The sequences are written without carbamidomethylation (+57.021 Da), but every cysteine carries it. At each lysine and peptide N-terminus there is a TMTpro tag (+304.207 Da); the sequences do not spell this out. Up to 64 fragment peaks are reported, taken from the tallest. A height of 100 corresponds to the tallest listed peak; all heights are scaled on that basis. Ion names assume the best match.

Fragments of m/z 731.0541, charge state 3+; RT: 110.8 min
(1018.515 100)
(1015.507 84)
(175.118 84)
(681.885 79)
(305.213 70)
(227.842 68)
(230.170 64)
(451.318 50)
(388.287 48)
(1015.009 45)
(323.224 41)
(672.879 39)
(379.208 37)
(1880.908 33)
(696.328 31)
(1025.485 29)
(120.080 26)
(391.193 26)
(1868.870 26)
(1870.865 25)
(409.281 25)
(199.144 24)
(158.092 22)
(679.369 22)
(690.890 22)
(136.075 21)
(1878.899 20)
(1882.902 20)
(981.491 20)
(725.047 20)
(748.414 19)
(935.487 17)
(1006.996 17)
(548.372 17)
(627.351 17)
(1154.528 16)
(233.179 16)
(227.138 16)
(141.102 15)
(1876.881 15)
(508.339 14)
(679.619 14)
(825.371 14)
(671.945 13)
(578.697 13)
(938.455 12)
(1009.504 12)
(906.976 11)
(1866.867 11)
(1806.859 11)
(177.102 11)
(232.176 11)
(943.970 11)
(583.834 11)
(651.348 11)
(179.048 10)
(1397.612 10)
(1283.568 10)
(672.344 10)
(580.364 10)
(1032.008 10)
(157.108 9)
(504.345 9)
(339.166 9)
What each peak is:
imm. F	120.080
y1-H2O	157.108
y1-NH3	158.092
y1	175.118
whole tag	305.213
y3	379.208
b5^2	583.834
b6^2	627.351
y6	696.328
p-H2O^3	725.047
b8^2	748.414
y7	825.371
b11^2	906.976
b12^2	935.487
y8	938.455
y9	1025.485
y10	1154.528
y11	1283.568
y12	1397.612
Best hit: GKNEESLESTEGFR [confident]
Error: -0.4 ppm; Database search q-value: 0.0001; Protein: Calcineurin-binding protein cabin-1 (CABIN1, Q9Y6J0); Residues: 1434-1447; Organism: Homo sapiens; Precursor neutral mass: 2190.140 Da; Residues whose order the peaks leave open: G1-K2, S9-E11

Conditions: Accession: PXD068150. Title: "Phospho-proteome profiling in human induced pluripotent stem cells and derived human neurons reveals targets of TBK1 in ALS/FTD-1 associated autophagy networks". Sampled organism(s): Homo sapiens. Recorded for this sample: method: TMTpro 18-plex, Orbitrap HCD MS2. The digesting enzyme was trypsin. The experiment used HCD for fragmentation.